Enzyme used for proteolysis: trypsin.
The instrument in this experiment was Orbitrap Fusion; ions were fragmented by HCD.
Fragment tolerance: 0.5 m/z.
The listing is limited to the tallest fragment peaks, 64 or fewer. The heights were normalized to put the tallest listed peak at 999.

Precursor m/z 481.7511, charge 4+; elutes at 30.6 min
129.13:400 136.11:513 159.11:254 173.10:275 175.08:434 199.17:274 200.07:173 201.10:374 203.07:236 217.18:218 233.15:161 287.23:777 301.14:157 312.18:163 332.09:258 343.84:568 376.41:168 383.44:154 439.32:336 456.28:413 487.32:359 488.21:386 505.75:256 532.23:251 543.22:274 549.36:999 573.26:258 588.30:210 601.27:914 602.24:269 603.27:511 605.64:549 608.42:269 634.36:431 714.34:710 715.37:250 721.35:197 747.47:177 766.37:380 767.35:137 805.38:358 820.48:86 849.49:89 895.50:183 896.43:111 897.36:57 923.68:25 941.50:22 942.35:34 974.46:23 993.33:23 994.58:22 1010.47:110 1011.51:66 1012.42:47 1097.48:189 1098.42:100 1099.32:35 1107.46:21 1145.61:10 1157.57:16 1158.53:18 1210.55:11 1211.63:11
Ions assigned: y4 = 532.23, y5 = 603.27, y6 = 766.37, y7 = 895.50, y8 = 1010.47, y8²⁺ = 505.75, y9 = 1097.48, y9²⁺ = 549.36, y10 = 1210.55, y10²⁺ = 605.64, b2 = 203.07, b4 = 488.21, b5 = 601.27, b5²⁺ = 301.14, b6 = 714.34, b10 = 1158.53, y1-H2O = 129.13, y8-NH3 = 993.33, a2 = 175.08, a5 = 573.26, immonium Y = 136.11, b5+i = 602.24, b6+i = 715.37, y6+i = 767.35, y7+i = 896.43, y9+i = 1098.42, y10+i = 1211.63
Suggested sequence: AMRELLLSDEYAEQKK, probability 0.99
Modified residues: none
Chemical formula: C83H138N22O28S
Share of listed intensity explained: 53%